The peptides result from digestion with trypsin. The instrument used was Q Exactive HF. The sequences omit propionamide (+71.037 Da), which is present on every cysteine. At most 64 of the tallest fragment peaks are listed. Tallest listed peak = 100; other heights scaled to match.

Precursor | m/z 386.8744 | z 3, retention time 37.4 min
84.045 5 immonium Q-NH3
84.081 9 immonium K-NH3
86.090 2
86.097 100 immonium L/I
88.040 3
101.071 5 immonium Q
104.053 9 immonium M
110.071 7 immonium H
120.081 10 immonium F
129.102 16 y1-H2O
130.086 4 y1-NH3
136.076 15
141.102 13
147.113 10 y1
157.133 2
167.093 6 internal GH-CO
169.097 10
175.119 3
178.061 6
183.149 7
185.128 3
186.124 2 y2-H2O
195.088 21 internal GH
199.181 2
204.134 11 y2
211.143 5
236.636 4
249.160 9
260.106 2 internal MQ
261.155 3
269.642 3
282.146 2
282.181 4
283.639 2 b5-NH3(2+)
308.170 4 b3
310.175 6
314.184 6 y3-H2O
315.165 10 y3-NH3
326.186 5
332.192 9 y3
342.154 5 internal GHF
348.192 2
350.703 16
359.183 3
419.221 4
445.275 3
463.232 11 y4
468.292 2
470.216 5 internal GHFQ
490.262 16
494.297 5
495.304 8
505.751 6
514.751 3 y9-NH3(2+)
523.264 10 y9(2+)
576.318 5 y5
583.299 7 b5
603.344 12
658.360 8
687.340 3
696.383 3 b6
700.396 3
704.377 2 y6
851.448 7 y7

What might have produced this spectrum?
IGHFQLMQGK
Conf.: 99%

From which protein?
Isovaleryl-CoA dehydrogenase, mitochondrial (IVD, Q3SZI8), residues 319 to 328.

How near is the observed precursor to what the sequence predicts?
The calculated m/z equals 386.8745; accordingly, the error equals -0.2 ppm.